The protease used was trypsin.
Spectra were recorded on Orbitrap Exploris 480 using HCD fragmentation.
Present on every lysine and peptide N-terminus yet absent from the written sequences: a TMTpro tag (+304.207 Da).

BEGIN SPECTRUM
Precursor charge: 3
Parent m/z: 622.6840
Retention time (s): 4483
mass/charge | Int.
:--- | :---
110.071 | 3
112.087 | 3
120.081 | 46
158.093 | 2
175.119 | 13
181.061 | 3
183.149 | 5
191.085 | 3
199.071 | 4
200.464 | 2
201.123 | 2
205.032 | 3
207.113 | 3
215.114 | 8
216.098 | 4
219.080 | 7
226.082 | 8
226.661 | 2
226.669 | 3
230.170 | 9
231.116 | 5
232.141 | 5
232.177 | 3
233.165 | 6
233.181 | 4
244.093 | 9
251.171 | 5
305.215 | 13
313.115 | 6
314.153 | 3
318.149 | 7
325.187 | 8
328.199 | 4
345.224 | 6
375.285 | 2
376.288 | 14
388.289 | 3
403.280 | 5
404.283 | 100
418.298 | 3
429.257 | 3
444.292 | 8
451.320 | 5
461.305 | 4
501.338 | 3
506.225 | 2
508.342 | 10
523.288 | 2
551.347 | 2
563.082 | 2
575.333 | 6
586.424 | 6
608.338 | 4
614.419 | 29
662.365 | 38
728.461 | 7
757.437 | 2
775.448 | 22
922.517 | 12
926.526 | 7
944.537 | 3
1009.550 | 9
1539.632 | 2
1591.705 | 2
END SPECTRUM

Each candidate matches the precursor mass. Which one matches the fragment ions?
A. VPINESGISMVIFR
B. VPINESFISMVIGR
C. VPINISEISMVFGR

B = VPINESFISMVIGR. b and y ions that find a matching peak: 8 for A, 14 for B and 6 for C.

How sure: 0.99
Matched peaks: 112.09 (imm R-17), 120.08 (imm F), 158.09 (y1-17), 175.12 (y1), 191.09 (internal SM-28), 201.12 (internal IS), 215.11 (y2-17), 216.10 (internal NE-28), 219.08 (internal SM), 226.08 (internal NE-18), 231.12 (internal MV), 232.14 (y2), 244.09 (internal NE), 305.22 (tag ion), 318.15 (internal SMV), 325.19 (internal PIN), 328.20 (y3-17), 345.22 (y3), 376.29 (a1), 404.28 (b1), 444.29 (y4), 501.34 (b2), 575.33 (y5), 586.42 (a3), 614.42 (b3), 662.37 (y6), 728.46 (b4), 757.44 (y7-18), 775.45 (y7), 922.52 (y8), 926.53 (b6-18), 944.54 (b6), 1009.55 (y9)